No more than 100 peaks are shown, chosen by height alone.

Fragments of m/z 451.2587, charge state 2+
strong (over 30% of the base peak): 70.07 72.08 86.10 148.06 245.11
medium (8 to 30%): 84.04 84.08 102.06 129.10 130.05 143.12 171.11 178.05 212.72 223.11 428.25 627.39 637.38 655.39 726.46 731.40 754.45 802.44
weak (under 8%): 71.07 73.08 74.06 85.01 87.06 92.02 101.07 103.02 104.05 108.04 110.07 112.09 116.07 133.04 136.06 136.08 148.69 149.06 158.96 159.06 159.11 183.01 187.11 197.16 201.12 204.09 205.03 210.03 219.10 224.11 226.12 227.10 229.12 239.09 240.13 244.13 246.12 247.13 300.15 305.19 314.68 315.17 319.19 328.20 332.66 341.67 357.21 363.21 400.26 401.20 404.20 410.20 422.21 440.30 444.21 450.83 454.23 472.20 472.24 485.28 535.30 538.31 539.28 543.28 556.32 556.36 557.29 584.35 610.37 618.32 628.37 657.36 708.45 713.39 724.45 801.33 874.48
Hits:
1) VALRQSVE - 0.99
Modified residues: none; Calculated monoisotopic mass: 900.5029 Da; Cleavages seen: 6 of 7; Source protein: Keratin, type I cytoskeletal 10 (KRT10, P13645); Organism: Homo sapiens; Observed mass: 900.503 Da
Ions assigned: 148.06 is y(1), 247.13 is y(2), 618.32 is y(5), 731.40 is y(6), 802.44 is y(7), 171.11 is b(2), 440.30 is b(4), 655.39 is b(6), 328.20 is b(6)^2+, 754.45 is b(7), 130.05 is y(1)-H2O, 229.12 is y(2)-H2O, 444.21 is y(4)-H2O, 713.39 is y(6)-H2O, 637.38 is b(6)-H2O, 319.19 is b(6)-H2O^2+, 143.12 is a(2), 627.39 is a(6), 726.46 is a(7), 159.11 is int SV-CO, 187.11 is int SV, 315.17 is int QSV, 485.28 is int LRQS, 72.08 is Imm-V, 84.04 is Imm-E-H2O, 86.10 is Imm-L/I, 101.07 is Imm-Q, 102.06 is Imm-E, 112.09 is Imm-R-NH3, 73.08 is Imm-V iso1, 149.06 is y(1) iso1

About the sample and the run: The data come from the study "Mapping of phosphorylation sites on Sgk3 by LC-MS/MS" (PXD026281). This one is from Homo sapiens. The digesting enzyme was Glu-C. Acquisition instrument: Q Exactive. Processing: isotope clusters collapsed and converted to charge 1; other peaks left as measured.